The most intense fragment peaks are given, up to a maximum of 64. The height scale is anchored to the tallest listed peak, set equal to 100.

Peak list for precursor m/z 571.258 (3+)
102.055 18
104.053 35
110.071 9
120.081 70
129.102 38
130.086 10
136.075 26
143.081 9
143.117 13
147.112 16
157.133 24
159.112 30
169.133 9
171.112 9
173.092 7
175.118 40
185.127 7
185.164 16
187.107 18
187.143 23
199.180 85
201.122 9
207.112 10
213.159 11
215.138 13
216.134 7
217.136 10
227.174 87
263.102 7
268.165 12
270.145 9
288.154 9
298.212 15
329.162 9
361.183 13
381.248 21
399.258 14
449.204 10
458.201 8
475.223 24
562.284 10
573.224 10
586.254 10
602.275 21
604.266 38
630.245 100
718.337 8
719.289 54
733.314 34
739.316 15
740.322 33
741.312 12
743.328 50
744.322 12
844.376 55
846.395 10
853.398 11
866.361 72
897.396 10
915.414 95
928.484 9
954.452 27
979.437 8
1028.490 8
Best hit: SKEEQMLFDENGER
Reliability: very high, 99%
PTMs: none
Elemental formula: C70H110N20O28S
Explained intensity: 31%
Bonds covered: 10 of 13
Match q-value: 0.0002
Measured neutral mass: 1710.752 Da
Assignments:
  175.118 y1
  361.183 y3
  475.223 y4
  604.266 y5
  719.289 y6
  866.361 y7
  979.437 y8
  216.134 b2
  173.092 b3^2
  602.275 b5
  733.314 b6
  846.395 b7
  458.201 y4-NH3
  586.254 y5-H2O
  102.055 imm E
  104.053 imm M
  120.081 imm F

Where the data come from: Material from Marchantia polymorpha was analysed. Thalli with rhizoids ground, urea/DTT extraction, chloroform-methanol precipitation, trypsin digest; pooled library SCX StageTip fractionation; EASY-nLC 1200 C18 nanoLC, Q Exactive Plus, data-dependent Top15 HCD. Sample details: run type: fraction series; material: thallus with rhizoids; pooled conditions: Tak-1, Tak-2, Mpfer-1, Mpmri-1; extract: strong cation exchange fractionation; fraction: SCX fraction 7. The sample was digested using trypsin. Mass spectrometer: Q Exactive Plus. Fragmentation method: HCD.